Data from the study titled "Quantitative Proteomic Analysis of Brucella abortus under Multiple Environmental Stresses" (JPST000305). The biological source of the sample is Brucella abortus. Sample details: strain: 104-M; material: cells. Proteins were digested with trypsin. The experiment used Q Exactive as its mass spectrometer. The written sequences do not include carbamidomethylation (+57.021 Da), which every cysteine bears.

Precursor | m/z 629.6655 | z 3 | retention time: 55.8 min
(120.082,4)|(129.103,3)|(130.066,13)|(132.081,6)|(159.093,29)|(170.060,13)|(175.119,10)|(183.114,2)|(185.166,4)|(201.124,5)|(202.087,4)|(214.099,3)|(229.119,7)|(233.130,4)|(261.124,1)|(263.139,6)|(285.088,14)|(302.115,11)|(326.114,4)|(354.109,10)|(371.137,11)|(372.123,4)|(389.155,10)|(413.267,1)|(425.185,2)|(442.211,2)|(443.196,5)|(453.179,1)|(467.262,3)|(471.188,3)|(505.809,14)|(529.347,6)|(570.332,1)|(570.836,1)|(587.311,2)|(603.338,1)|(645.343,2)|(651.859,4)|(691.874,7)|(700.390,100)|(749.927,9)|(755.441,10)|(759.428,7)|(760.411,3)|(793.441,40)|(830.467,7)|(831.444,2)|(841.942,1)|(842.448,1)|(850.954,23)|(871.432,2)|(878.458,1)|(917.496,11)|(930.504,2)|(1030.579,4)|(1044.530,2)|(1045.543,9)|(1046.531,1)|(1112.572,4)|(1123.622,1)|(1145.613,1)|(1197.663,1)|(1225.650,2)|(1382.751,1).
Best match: WDSVPYEVRPEAGLLR
Match confidence: 0.99
Chemical formula: C86H131N23O25; Precursor mass error: +3.2 ppm; Matched intensity: 60%; Protein: 3-isopropylmalate dehydrogenase (leuB, Q579B1); Location: 80-95; Organism: Brucella abortus; Measured neutral mass: 1885.975 Da
Matched peaks:
| m/z | ion |
|---|---|
| 159.093 | imm. W |
| 175.119 | y1 |
| 233.130 | PY-CO internal |
| 261.124 | PY internal |
| 302.115 | b2 |
| 371.137 | b3-H2O |
| 505.809 | y9++ |
| 529.347 | y5 |
| 570.332 | y10++ |
| 570.836 | y10++ 13C |
| 651.859 | y11++ |
| 691.874 | y12-NH3++ |
| 700.390 | y12++ |
| 749.927 | y13++ |
| 755.441 | y7 |
| 793.441 | y14++ |
| 841.942 | y15-H2O++ |
| 842.448 | y15-NH3++ |
| 850.954 | y15++ |
| 1382.751 | y12-NH3 |
Probably mixed in: LDLSAGVDVEIK/2 at m/z 629.85, with b2 229.119, y5 603.338, y7 759.428, y8 830.467, y9 917.496, y10 1030.579, y11 1145.613